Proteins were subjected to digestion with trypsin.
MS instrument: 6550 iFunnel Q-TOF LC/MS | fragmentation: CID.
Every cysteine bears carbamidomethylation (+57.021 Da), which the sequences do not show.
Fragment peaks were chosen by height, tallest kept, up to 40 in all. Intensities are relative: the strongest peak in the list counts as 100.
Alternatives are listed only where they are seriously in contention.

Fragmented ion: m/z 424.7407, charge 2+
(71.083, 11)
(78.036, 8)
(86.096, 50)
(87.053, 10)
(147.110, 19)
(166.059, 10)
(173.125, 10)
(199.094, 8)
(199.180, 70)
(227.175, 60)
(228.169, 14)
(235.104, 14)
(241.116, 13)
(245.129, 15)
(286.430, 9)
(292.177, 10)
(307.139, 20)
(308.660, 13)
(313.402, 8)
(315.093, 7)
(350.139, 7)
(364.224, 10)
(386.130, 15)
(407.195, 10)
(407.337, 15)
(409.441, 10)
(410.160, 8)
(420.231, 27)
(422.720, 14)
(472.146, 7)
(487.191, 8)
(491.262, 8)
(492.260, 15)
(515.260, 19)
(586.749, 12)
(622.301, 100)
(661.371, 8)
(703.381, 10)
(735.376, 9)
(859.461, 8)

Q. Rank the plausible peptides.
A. LLMAICK
Estimated confidence: 99%
Other possibilities: none close

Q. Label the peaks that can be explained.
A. 86.096 is immonium L/I, 147.110 is y1, 199.180 is a2, 227.175 is b2, 245.129 is int. LM, 307.139 is y2, 420.231 is y3, 491.262 is y4, 622.301 is y5, 735.376 is y6

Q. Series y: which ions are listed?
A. y1, y2, y3, y4, y5 and y6.

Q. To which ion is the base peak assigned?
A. The ion y5 gives the peak at m/z 622.301; it corresponds to the last 5 residues (MAICK), charge 1+.